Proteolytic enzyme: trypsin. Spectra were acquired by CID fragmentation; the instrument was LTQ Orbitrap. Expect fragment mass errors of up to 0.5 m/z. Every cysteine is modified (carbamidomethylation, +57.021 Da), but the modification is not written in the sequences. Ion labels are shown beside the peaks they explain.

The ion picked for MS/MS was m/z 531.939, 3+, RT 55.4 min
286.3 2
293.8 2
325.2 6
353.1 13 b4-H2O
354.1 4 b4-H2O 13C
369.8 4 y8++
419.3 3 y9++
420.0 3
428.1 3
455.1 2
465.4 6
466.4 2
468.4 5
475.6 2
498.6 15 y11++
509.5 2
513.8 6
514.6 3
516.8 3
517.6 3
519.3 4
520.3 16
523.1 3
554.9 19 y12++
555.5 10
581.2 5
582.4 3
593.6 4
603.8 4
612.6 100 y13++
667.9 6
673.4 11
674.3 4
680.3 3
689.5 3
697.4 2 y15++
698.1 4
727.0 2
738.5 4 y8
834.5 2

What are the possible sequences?
1) EAGIDLSAVAGSGPHGR - 99%

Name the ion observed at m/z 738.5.
You are looking at y8 at m/z 738.5, which corresponds to the last 8 residues (AGSGPHGR), charge 1+.

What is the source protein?
Acetyltransferase component of pyruvate dehydrogenase complex (GFL91_05085, A0A4R0BS59, Rhizobium leguminosarum), residues 149 to 165.

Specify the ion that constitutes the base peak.
Ion: y13++. m/z: 612.6. Corresponds to the last 13 residues (DLSAVAGSGPHGR), charge 2+.

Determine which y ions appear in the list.
y8, y9, y11, y12, y13 and y15.